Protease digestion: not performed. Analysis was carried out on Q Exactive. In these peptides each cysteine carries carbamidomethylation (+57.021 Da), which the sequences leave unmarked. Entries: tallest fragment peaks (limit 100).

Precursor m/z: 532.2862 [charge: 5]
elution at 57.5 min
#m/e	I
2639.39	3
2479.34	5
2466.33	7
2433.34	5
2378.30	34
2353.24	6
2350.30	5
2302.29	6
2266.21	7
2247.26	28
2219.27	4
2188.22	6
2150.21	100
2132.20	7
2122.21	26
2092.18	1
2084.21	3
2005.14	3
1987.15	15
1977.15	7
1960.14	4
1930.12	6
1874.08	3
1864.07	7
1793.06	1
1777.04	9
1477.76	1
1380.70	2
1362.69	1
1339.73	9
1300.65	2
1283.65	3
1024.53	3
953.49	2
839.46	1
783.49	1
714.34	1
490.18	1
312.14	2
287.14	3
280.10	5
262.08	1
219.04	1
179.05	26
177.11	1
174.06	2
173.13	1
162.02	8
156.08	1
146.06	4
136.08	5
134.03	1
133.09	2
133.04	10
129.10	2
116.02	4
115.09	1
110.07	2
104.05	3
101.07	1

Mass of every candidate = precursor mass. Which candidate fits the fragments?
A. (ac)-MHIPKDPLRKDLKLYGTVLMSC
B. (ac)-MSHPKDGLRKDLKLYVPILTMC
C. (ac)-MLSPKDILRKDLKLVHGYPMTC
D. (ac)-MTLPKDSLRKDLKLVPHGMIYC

C fits best. b and y ions matched: 3 for A, 4 for B, 13 for C and 3 for D.

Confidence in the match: very high, 99%
Peaks accounted for:
y1 +C	179.05
y2 +T	280.10
b1 +(ac)-M	174.06
b2 +L	287.14
b6	714.34
b11	1339.73
b15	1793.06
b16 +H	1930.12
b17 +G	1987.15
b18 +Y	2150.21
b19 +P	2247.26
b20 +M	2378.30
b21 +T	2479.34
y2-H2O	262.08
y4-H2O	490.18
y11-H2O	1300.65
y19-H2O	2266.21
y20-H2O	2353.24
y21-H2O	2466.33
b18-H2O	2132.20
a1	146.06
a18	2122.21
a19	2219.27
a20	2350.30
M immonium	104.05
H immonium	110.07
C(cam) immonium	133.04
Y immonium	136.08